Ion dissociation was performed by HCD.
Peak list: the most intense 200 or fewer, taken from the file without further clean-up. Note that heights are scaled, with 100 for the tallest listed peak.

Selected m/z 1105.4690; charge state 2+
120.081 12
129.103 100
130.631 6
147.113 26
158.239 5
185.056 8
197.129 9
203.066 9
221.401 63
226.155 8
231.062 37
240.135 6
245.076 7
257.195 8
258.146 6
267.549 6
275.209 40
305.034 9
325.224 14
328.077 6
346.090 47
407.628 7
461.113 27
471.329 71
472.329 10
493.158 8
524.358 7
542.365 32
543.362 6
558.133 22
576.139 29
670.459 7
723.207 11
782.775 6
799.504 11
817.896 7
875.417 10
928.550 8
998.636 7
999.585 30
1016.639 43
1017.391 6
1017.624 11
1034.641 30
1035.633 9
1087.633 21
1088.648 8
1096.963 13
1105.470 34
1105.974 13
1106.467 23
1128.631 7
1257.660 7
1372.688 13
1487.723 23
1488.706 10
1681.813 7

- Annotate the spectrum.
  y1 +K at 147.113, y2 +K at 275.209, y4 +PV at 471.329, y5 +A at 542.365, y6 +K at 670.459, y7 +E at 799.504, y8 +E at 928.550, y9 +A at 999.585, y10 +E at 1128.631, y11 +E at 1257.660, y12 +D at 1372.688, y13 +D at 1487.723, y14(2+) +F at 817.896, y15(2+) +D at 875.417, b2 +DD at 231.062, b3 +D at 346.090, b4 +D at 461.113, b5 +D at 576.139, b6 +F at 723.207, y1-18 at 129.103, y2-18 at 257.195, b3-18 at 328.077, b5-18 at 558.133, a2 at 203.066, precursor-17(2+) at 1096.963, precursor(2+) at 1105.470, int. PV at 197.129, int. EK-18 at 240.135, int. DE at 245.076, int. EK at 258.146, int. PVK at 325.224, int. DDDF at 493.158, immonium F at 120.081, y4 iso1 at 472.329, precursor(2+) iso1 at 1105.974, precursor(2+) iso2 at 1106.467

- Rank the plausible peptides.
  DDDDDFDDEEAEEKAPVKK, probability 99%

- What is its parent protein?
  Nucleophosmin (NPM1, P06748), residues 176 to 194.

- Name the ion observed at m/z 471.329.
  m/z 471.329 is y4: the last 4 residues (PVKK), charge 1+.

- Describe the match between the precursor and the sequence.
  theoretical_mz=1105.4664; error=+2.4 ppm.

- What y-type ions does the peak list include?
  y1, y2, y4, y5, y6, y7, y8, y9, y10, y11, y12, y13, y14 and y15.